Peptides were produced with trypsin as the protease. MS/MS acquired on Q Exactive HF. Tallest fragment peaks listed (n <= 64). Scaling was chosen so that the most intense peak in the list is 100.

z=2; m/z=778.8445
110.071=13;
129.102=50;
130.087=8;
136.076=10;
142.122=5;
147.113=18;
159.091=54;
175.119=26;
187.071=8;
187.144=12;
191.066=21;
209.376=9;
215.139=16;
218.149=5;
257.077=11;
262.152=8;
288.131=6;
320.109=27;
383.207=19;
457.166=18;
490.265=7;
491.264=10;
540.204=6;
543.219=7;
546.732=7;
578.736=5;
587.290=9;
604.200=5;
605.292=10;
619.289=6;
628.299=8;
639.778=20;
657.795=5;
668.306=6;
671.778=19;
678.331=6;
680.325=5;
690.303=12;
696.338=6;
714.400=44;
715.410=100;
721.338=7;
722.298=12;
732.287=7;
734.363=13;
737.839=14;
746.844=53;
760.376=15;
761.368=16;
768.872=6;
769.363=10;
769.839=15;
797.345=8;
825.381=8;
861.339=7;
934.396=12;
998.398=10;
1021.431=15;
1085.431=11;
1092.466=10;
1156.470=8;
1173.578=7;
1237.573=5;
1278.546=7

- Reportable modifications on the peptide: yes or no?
  Yes, it is modified: oxidation on M9.

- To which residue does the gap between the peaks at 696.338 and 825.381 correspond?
  A difference of 129.043 is observed; it matches glutamate (E), residue mass 129.043.

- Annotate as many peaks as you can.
  110.071  immonium H
159.091  immonium W
187.144  a2
191.066  y2
215.139  b2
320.109  y3
383.207  b3-18
457.166  y4
540.204  y5-64
543.219  y9^2
578.736  y10^2
604.200  y5
619.289  b10^2
639.778  y11-64^2
671.778  y11^2
678.331  b6-18
690.303  y12-64^2
696.338  b6
722.298  y12^2
732.287  y6
746.844  precursor-64^2
769.839  precursor-18^2
797.345  y7-64
825.381  b7
861.339  y7
934.396  y8-64
998.398  y8
1021.431  y9-64
1085.431  y9
1092.466  y10-64
1156.470  y10
1173.578  b10-64
1237.573  b10
1278.546  y11-64

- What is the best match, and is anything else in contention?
  LTWASHEKM(+15.99)HEGD 0.99